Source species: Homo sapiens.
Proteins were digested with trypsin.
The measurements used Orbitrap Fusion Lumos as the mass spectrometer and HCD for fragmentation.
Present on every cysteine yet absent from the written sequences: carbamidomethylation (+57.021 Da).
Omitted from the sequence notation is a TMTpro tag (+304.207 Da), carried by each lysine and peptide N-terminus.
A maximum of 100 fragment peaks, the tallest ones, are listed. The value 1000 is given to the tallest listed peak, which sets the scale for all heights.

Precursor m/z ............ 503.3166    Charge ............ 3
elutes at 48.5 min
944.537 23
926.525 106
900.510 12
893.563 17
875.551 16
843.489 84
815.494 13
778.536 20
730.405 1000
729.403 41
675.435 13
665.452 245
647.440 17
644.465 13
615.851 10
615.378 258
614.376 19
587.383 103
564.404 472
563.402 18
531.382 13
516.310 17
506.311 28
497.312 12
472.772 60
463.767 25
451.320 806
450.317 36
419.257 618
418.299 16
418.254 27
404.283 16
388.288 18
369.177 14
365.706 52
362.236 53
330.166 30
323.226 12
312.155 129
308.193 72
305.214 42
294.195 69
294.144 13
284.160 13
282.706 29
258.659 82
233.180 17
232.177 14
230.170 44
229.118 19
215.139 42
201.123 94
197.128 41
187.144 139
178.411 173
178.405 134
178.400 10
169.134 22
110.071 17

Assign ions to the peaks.
| m/z | ion |
|---|---|
| 451.320 | y1 +K |
| 564.404 | y2 +L |
| 282.706 | y2++ |
| 665.452 | y3 +T |
| 778.536 | y4 +L |
| 893.563 | y5 +D |
| 362.236 | b1 +G |
| 419.257 | b2 +G |
| 516.310 | b3 +P |
| 615.378 | b4 +V |
| 730.405 | b5 +D |
| 843.489 | b6 +L |
| 944.537 | b7 +T |
| 647.440 | y3-H2O |
| 875.551 | y5-H2O |
| 926.525 | b7-H2O |
| 587.383 | a4 |
| 815.494 | a6 |
| 497.312 | parent-H2O+++ |
| 169.134 | internal-PV-CO |
| 187.144 | internal-LT-CO |
| 197.128 | internal-PV |
| 201.123 | internal-DL-CO |
| 215.139 | internal-LT |
| 229.118 | internal-DL |
| 312.155 | internal-PVD |
| 330.166 | internal-DLT |
| 369.177 | internal-GPVD |
| 305.214 | cleaved tag |

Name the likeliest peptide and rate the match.
GGPVDLTLK (confident)